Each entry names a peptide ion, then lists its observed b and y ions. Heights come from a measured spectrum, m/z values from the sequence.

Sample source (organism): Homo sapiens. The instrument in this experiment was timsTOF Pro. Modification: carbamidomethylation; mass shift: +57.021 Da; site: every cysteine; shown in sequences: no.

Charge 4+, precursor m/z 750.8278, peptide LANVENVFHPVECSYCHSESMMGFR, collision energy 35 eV
BEGIN PEAKS
	1311.548 ... 40 "b22++"
	1241.486 ... 37 "y10"
	1130.955 ... 100 "y18++"
	1081.455 ... 97 "y9"
	1057.421 ... 75 "y17++"
	988.892 ... 50 "y16++"
	944.396 ... 43 "y8"
	826.310 ... 53 "y13++"
	746.294 ... 56 "y12++"
	728.322 ... 68 "y6"
	641.290 ... 81 "y5"
	510.249 ... 88 "y4"
	398.240 ... 71 "b4"
END PEAKS

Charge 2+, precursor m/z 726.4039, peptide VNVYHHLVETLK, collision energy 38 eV
BEGIN PEAKS
	1192.611 ... 18 "b10"
	1139.621 ... 44 "y9"
	1091.563 ... 35 "b9"
	976.557 ... 7 "y8"
	962.521 ... 59 "b8"
	863.452 ... 41 "b7"
	839.499 ... 100 "y7"
	750.368 ... 37 "b6"
	702.440 ... 42 "y6"
	613.309 ... 32 "b5"
	589.356 ... 29 "y5"
	476.250 ... 5 "b4"
	361.245 ... 49 "y3"
	313.187 ... 68 "b3"
	260.197 ... 90 "y2"
	214.119 ... 6 "b2"
END PEAKS

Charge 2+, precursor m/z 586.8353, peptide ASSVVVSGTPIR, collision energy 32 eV
BEGIN PEAKS
	1014.594 ... 18 "y10"
	927.562 ... 17 "y9"
	828.494 ... 12 "y8"
	729.425 ... 100 "y7"
	630.357 ... 57 "y6"
	630.346 ... 69 "b7"
	543.325 ... 11 "y5"
	543.314 ... 18 "b6"
	486.303 ... 21 "y4"
	444.245 ... 15 "b5"
	385.256 ... 20 "y3"
	345.177 ... 20 "b4"
END PEAKS

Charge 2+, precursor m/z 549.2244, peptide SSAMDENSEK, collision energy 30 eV
BEGIN PEAKS
	951.336 ... 43 "b9"
	923.378 ... 46 "y8"
	852.340 ... 58 "y7"
	735.261 ... 45 "b7"
	721.300 ... 85 "y6"
	606.273 ... 100 "y5"
END PEAKS

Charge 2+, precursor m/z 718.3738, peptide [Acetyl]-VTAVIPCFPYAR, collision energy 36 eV
BEGIN PEAKS
	1193.614 ... 38 "y10"
	1023.508 ... 100 "y8"
	653.341 ... 71 "y5"
	506.272 ... 48 "y4"
	413.239 ... 80 "b4"
	246.156 ... 63 "y2"
END PEAKS

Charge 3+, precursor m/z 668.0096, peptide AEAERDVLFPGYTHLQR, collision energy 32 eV
BEGIN PEAKS
	1185.590 ... 48 "b11"
	1031.516 ... 71 "b9"
	971.506 ... 71 "y8"
	884.447 ... 56 "b8"
	817.432 ... 76 "y6"
	771.363 ... 100 "b7"
	654.368 ... 72 "y5"
	559.791 ... 78 "y9++"
	553.320 ... 43 "y4"
END PEAKS